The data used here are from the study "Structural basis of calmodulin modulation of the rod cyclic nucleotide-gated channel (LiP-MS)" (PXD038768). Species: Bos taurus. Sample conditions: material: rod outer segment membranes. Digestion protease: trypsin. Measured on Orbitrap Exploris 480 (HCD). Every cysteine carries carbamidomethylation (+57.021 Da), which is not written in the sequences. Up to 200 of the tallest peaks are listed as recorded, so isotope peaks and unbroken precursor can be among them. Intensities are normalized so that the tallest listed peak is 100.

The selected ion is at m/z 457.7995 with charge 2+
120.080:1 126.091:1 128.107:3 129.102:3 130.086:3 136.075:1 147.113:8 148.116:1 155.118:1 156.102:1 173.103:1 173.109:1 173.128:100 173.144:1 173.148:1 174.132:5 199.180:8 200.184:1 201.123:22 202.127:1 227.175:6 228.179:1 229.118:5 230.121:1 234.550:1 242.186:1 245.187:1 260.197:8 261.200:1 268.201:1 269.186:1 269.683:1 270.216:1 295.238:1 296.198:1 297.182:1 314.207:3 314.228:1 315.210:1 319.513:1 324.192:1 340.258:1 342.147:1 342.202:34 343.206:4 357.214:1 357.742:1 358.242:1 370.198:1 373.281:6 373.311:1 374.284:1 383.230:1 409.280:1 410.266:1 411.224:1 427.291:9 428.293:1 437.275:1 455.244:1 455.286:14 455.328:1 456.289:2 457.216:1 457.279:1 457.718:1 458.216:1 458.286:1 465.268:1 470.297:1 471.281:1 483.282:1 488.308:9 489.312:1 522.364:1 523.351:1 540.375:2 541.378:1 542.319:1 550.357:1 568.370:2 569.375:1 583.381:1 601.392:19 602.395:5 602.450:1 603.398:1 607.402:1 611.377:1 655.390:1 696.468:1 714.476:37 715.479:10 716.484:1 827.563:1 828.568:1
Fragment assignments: 147.113 -> y1 | 260.197 -> y2 | 373.281 -> y3 | 488.308 -> y4 | 601.392 -> y5 | 714.476 -> y6 | 357.742 -> y6++ | 827.563 -> y7 | 201.123 -> b2 | 314.207 -> b3 | 427.291 -> b4 | 542.319 -> b5 | 129.102 -> y1-H2O | 130.086 -> y1-NH3 | 242.186 -> y2-H2O | 470.297 -> y4-H2O | 471.281 -> y4-NH3 | 583.381 -> y5-H2O | 696.468 -> y6-H2O | 296.198 -> b3-H2O | 409.280 -> b4-H2O | 173.128 -> a2 | 199.180 -> internal LL-CO | 227.175 -> internal LL | 229.118 -> internal LD | 340.258 -> internal LLL | 342.202 -> internal LLD | 455.286 -> internal LLLD | 148.116 -> y1 isotope | 174.132 -> a2 isotope | 200.184 -> internal LL-CO isotope | 202.127 -> b2 isotope | 228.179 -> internal LL isotope | 230.121 -> internal LD isotope | 261.200 -> y2 isotope | 315.210 -> b3 isotope | 343.206 -> internal LLD isotope | 358.242 -> y6++ isotope | 374.284 -> y3 isotope | 428.293 -> b4 isotope | 456.289 -> internal LLLD isotope | 489.312 -> y4 isotope | 602.395 -> y5 isotope | 603.398 -> y5 2nd isotope | 715.479 -> y6 isotope | 716.484 -> y6 2nd isotope | 828.568 -> y7 isotope
Suggested sequence: SLLLDLIK, 0.99
Mods: none
Elemental formula: C43H79N9O12
Calculated monoisotopic mass: 913.5848 Da
Cleavages seen: 7 of 7
Order not fixed by the main ion series: none